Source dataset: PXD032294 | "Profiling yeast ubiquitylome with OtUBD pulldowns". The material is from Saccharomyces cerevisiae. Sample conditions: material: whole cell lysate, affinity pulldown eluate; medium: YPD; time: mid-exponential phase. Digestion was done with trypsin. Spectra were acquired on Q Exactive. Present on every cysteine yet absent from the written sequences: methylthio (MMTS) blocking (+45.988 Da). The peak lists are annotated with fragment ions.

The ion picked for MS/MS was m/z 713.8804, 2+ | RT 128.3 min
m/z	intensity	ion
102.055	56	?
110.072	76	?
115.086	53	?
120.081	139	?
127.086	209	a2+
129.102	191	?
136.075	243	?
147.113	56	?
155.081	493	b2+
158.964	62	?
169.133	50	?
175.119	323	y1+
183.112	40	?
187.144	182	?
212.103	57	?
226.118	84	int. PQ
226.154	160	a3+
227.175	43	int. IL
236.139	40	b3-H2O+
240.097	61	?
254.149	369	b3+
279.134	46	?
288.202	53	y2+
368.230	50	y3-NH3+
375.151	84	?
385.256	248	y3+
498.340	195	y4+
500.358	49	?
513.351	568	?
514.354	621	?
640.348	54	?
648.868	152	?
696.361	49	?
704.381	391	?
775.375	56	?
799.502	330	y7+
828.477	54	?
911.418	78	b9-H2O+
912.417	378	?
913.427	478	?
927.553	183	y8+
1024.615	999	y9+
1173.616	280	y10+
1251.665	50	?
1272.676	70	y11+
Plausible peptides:
- GPVCPQSTILPLR - high
Modified residues: only the fixed ones; Molecular formula: C62H107N17O17S2; Theoretical neutral mass: 1425.7472 Da; Precursor error: -0.7 ppm; Explained intensity: 49%; Backbone bonds with an ion: 9 of 12; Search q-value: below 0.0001; Taxon: Saccharomyces cerevisiae; Observed mass: 1425.746 Da; Order not shown by the fragments: G1-P2, S7-I9